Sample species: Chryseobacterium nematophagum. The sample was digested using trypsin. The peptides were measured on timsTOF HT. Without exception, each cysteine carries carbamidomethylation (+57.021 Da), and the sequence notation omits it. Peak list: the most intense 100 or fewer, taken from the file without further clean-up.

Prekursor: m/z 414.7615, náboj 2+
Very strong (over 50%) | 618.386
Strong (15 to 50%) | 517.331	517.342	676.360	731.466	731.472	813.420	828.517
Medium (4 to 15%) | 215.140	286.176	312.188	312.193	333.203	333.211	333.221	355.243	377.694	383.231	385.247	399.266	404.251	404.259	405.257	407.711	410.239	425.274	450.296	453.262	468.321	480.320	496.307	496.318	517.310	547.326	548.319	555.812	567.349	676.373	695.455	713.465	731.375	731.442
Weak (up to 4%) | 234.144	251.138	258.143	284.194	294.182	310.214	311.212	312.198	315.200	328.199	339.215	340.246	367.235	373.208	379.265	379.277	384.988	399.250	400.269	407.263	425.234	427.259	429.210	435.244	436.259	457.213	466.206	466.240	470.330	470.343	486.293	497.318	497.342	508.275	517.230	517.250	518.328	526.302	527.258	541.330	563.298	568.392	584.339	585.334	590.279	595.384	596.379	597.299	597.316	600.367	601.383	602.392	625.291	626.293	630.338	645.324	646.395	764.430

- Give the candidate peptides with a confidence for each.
  PLTIAVSK
P(correct): 0.99

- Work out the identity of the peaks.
  y_2 234.14 | y_3 333.21 | y_4 404.25 | y_5 517.33 | y_6 618.39 | y_7 731.47 | b_3 312.19 | b_4 425.27 | b_5 496.32 | b_6 595.38 | y_3-H2O 315.20 | y_6-H2O 600.37 | y_7-H2O 713.47 | b_3-H2O 294.18 | b_4-H2O 407.26 | a_3 284.19 | a_5 468.32 | prec 828.52 | int(AVS) 258.14 | int(TIA) 286.18 | int(TIAV) 385.25 | y_4 isotope 405.26 | b_5 isotope 497.32

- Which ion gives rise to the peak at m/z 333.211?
  m/z 333.211 is due to y_3, that is, the last 3 residues (VSK), charge 1+.

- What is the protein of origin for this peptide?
  Glucose-1-phosphate thymidylyltransferase (rfbA, A0A3M7TDN3), residues 16 to 23.

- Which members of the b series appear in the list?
  b3, b4, b5 and b6.

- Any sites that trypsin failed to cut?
  None present.